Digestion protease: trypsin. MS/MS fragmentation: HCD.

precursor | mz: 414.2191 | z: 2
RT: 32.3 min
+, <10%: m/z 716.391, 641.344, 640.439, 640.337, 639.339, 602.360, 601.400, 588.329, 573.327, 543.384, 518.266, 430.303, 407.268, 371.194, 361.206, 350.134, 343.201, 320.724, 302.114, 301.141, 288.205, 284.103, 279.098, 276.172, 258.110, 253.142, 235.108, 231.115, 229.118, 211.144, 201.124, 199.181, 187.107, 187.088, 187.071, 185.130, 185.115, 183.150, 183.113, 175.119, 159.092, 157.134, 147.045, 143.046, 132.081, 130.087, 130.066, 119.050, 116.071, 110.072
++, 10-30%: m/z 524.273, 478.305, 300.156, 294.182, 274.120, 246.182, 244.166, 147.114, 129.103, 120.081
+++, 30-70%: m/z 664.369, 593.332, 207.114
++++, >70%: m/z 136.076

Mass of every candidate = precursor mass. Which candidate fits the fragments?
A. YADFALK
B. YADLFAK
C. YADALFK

C (YADALFK).

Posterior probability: 99%
Marked peaks: immonium Y = 136.076, y6 = 664.369, a2 = 207.114, y5 = 593.332, y2 = 294.182, y1 = 147.114, y1-H2O = 129.103, immonium F = 120.081, y4 = 478.305, DAL internal = 300.156, ADA internal = 258.110, y1-NH3 = 130.087, b2 = 235.108, y3 = 407.268, ADAL internal = 371.194, AD internal = 187.071, AL-CO internal = 157.134, b3 = 350.134, y2-H2O = 276.172, AL internal = 185.130